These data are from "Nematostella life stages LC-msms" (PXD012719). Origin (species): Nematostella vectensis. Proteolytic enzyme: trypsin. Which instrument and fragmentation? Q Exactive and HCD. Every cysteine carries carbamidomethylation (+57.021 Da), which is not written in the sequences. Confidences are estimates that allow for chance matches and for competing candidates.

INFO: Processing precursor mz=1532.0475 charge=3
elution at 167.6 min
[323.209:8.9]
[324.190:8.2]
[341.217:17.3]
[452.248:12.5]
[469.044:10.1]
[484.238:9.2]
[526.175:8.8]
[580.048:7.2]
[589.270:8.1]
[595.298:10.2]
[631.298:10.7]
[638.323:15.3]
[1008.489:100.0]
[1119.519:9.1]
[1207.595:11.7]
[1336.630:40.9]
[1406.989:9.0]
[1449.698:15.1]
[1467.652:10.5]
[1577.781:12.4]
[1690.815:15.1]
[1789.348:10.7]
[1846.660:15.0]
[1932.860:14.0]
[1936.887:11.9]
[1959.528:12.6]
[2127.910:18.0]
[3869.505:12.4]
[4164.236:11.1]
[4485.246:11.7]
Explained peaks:
* 452.248 = y4
* 638.323 = y5
* 1008.489 = y8
* 1207.595 = y10
* 1336.630 = y11
* 1449.698 = y12
* 1577.781 = y13
* 1936.887 = y16
* 1789.348 = y31^2
* 324.190 = b3
* 1119.519 = y9-NH3
* 595.298 = y10-H2O^2
Possible sequences: {"(pyro)-QLVPTM(ox)CGMPLNM(ox)HLISSMVSDVTMDLQIEAQPSWWSFAK": 0.10, "(pyro)-QLVPTM(ox)CGMPLNMHLISSM(ox)VSDVTMDLQIEAQPSWWSFAK": 0.10, "(pyro)-QLVPTMCGM(ox)PLNM(ox)HLISSMVSDVTMDLQIEAQPSWWSFAK": 0.10, "(pyro)-QLVPTMCGM(ox)PLNMHLISSM(ox)VSDVTMDLQIEAQPSWWSFAK": 0.10}
The peaks do not settle the modification site.
Observed mass: 4593.121 Da